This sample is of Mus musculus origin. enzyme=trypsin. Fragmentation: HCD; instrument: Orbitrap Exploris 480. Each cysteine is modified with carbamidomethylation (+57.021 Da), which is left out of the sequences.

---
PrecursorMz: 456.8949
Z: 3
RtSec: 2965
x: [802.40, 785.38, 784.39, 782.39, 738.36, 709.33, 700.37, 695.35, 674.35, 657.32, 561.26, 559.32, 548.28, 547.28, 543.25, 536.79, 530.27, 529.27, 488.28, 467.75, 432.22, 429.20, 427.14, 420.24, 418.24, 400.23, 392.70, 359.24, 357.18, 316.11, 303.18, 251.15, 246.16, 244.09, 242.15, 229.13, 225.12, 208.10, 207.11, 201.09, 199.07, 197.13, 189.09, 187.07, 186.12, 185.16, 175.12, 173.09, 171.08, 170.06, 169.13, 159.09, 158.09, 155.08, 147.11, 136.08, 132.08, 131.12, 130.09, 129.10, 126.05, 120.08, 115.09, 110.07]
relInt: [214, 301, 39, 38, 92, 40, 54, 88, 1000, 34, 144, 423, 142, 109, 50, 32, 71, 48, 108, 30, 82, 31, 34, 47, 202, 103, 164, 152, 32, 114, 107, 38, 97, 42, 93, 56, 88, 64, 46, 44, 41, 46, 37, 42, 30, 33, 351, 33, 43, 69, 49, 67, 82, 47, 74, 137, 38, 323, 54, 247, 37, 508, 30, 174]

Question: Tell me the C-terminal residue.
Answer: Residue: arginine (R).

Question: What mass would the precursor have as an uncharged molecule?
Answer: 1367.663 Da, the result of (m/z minus 1.00728) times 3.

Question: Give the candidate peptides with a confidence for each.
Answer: {"KYQMTGVEEGAR": 0.90}

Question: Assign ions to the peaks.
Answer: 136.08 is imm Y; 158.09 is y1-NH3; 175.12 is y1; 229.13 is y2-NH3; 246.16 is y2; 303.18 is y3; 432.22 is y4; 543.25 is y5-H2O; 561.26 is y5; 709.33 is b6

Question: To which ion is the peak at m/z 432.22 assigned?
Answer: At m/z 432.22 the ion is y4, which denotes the last 4 residues (EGAR), charge 1+.

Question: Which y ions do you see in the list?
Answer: y1, y2, y3, y4 and y5.